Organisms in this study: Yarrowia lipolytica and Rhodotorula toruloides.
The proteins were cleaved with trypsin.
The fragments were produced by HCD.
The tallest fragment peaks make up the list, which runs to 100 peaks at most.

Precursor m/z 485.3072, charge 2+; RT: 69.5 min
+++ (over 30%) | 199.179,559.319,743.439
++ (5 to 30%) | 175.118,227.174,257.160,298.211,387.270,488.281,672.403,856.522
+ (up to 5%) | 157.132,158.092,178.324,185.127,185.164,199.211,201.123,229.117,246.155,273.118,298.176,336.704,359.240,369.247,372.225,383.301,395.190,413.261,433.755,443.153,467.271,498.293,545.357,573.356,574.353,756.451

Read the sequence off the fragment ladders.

Converting the precursor at m/z 485.3072 (2+) to neutral mass gives 968.600 Da.

y ladder, starting at 19.018 for water plus a proton, read from the C-terminus:
y1 175.118: +156.100 = R
y2 246.155: +71.037 = A
y3 359.240: +113.085 = L/I
y4 488.281: +129.041 = E
y5 559.319: +71.038 = A
y6 672.403: +113.084 = L/I
y7 743.439: +71.036 = A
y8 856.522: +113.083 = L/I
Beyond the last y ion, up to the whole peptide (MH+): 113.09 = L/I

b ladder from the N-terminus, baseline proton = 1.007:
b2 227.174: +226.167 = a gap consistent with L/I + L/I
b3 298.211: +71.037 = A

LLALAELAR matches; calculated mass 968.602 Da. Telling L from I takes more than these masses.

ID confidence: confident, 99%
Fragment ions:
  743.439 y7
  199.179 a2
  559.319 y5
  227.174 b2
  672.403 y6
  298.211 b3
  856.522 y8
  488.281 y4
  175.118 y1
  185.127 LA internal
  157.132 LA-CO internal
  359.240 y3
  369.247 LALA internal
  158.092 y1-NH3
  336.704 y6^2
  246.155 y2
  372.225 y7^2